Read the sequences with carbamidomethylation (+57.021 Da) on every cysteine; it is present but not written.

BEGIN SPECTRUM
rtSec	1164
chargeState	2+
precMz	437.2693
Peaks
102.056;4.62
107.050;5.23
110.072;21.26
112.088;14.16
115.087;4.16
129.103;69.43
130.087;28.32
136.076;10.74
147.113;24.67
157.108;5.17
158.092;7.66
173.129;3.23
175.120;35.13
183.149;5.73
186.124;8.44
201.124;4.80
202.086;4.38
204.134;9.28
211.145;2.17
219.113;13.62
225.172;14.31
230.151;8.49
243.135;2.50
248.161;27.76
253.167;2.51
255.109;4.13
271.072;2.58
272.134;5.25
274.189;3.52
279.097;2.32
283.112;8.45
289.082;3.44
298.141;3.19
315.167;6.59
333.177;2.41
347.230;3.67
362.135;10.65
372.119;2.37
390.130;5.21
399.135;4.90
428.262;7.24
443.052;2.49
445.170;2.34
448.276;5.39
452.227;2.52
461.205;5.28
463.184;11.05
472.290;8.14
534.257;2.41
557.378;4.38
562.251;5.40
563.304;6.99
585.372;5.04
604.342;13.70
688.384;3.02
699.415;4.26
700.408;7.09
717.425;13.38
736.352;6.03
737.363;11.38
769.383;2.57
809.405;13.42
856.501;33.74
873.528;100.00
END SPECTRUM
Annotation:
873.528,p
175.120,y1
112.088,immonium R-NH3
604.342,y5
717.425,y6
472.290,b4
158.092,y1-NH3
428.262,p-H2O++
272.134,y2-NH3
157.108,y1-H2O
585.372,b5
557.378,a5
699.415,b6
253.167,b2-NH3
Peptide: RLTTLNR
Certainty: very high, 99%
Elemental formula: C36H68N14O11 | Calculated monoisotopic mass: 872.5192 Da | Backbone bonds with an ion: 5 of 6 | Precursor neutral mass: 872.524 Da

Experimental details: Conditions of this sample: organism: Treponema sp. T19; material: cell pellet. Digestion was done with trypsin. The measurements were made on Q Exactive.